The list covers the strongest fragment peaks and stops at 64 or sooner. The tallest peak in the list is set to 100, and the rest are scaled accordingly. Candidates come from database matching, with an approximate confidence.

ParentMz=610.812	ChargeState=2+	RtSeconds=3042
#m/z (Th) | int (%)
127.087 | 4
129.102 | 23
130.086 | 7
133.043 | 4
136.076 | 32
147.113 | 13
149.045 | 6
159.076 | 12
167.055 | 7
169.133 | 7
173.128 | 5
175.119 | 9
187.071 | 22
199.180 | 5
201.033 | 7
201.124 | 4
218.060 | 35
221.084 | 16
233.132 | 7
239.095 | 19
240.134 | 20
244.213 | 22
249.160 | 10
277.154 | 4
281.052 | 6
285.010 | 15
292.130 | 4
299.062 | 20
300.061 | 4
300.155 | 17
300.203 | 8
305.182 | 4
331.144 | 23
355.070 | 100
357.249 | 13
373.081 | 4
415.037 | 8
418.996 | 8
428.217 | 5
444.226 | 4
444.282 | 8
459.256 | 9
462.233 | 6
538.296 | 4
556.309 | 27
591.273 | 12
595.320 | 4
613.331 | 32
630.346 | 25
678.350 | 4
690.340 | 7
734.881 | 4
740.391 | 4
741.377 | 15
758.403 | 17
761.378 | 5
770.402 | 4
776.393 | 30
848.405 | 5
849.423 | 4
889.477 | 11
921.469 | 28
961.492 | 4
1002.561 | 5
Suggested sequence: DALYQGESPLK
Conf.: 99%
Chemical formula: C54H85N13O19
Monoisotopic mass: 1219.6085 Da
Intensity explained: 31%
Backbone bonds with an ion: 7 of 10
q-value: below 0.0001
Protein: Tetratricopeptide repeat protein (EHI_183540, C4M733)
Location: 201-211
Order not shown by the fragments: D1-A2, G6-E7, P9-L10
Peak assignments: 129.102 is y1-H2O, 130.086 is y1-NH3, 136.076 is imm(Y), 147.113 is y1, 159.076 is a2, 187.071 is b2, 300.155 is b3, 357.249 is y3, 444.282 is y4, 462.233 is int. LYQG, 591.273 is b5, 630.346 is y6, 740.391 is y7-H2O, 741.377 is y7-NH3, 758.403 is y7, 921.469 is y8
Another precursor seems to contribute: GC(+57.02)LLYGPPGTGK, 2+, precursor 610.31. Ions: 218.060 is b2, 305.182 is y3, 331.144 is b3, 444.226 is b4, 459.256 is y5, 556.309 is y6, 613.331 is y7, 776.393 is y8, 889.477 is y9, 1002.561 is y10

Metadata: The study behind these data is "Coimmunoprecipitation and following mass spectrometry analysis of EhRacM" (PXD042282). Sample origin: Entamoeba histolytica HM-1:IMSS. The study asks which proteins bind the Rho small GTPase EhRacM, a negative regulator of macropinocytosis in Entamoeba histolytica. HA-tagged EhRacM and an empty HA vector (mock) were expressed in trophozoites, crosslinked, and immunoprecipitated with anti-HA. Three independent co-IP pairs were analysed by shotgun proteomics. Sample details: strain: HM-1:IMSS; material: trophozoites; genotype: HA-EhRacM overexpression; treatment: DSP crosslinking; medium: BIS medium; extract: anti-HA co-immunoprecipitation eluate. Enzyme used for proteolysis: trypsin. The instrument was Orbitrap Fusion Lumos.